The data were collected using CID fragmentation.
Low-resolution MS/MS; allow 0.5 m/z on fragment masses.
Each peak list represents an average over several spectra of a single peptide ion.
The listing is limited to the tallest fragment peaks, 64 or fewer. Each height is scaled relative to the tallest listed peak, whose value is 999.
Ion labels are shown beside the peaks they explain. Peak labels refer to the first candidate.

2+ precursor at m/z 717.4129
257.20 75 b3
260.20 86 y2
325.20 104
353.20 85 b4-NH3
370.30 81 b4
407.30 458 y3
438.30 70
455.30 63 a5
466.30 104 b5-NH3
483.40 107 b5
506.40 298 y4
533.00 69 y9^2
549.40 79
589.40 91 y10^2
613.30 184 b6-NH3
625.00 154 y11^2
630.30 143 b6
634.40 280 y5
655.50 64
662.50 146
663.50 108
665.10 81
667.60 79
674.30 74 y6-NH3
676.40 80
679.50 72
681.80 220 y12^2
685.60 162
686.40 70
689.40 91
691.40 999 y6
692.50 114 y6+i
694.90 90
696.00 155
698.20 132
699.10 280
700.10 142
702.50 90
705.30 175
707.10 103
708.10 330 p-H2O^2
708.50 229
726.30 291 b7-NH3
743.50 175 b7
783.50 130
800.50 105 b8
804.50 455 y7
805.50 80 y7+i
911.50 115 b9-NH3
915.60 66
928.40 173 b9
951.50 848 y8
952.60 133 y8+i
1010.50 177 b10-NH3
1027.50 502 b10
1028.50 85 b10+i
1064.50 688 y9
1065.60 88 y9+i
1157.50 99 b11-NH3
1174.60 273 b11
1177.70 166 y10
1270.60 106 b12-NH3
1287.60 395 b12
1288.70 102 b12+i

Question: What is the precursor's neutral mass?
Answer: First m/z − 1.00728, then × 2: 1432.811 Da.

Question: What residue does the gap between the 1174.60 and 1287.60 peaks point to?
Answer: Measured gap 113.00 versus residue mass 113.08: a match to leucine or isoleucine (L/I).

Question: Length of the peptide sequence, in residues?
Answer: A total of 13 residues.

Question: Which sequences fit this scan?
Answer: ANALLM[Oxidation]IGQVFLK (prob. 99%)

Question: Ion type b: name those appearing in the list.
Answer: b3, b4, b5, b6, b7, b8, b9, b10, b11 and b12.

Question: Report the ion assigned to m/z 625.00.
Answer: m/z 625.00 represents y11^2, namely the last 11 residues (ALLMIGQVFLK), charge 2+.

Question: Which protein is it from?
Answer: Uncharacterized J domain-containing protein C3E7.11c (SPBC3E7.11c, O59731), residues 322 to 334.